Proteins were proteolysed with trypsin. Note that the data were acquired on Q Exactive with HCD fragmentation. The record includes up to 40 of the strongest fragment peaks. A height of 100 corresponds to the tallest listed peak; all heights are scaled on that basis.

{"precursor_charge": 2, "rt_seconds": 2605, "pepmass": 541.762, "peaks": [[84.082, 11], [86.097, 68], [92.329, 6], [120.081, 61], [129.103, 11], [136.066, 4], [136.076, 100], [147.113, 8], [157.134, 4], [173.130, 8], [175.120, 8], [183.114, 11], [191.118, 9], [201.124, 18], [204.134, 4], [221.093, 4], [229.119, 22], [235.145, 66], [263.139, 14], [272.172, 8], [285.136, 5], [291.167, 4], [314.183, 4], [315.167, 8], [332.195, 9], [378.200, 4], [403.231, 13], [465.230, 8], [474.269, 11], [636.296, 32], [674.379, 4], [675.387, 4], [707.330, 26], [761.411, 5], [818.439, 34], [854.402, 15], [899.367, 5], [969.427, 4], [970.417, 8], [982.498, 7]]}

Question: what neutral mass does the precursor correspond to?
1081.509 Da, where the mass equals 2 times (m/z − 1.00728).

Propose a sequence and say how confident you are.
- LDFAGNSSGSK (99%)

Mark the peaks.
y1 +K (147.11); y3 +GS (291.17); y4 +S (378.20); y5 +S (465.23); y7 +GN (636.30); y8 +A (707.33); y9 +F (854.40); y10 +D (969.43); b2 +LD (229.12); y1-H2O (129.10); a2 (201.12); imm K-NH3 (84.08); imm L/I (86.10); imm F (120.08)

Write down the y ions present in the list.
y1, y3, y4, y5, y7, y8, y9 and y10.

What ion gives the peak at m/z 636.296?
At m/z 636.296 the ion is y7, which denotes the last 7 residues (GNSSGSK), charge 1+.

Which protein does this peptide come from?
Proliferation marker protein Ki-67 (Mki67, E9PVX6), residues 1180 to 1190.

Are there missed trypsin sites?
There are none.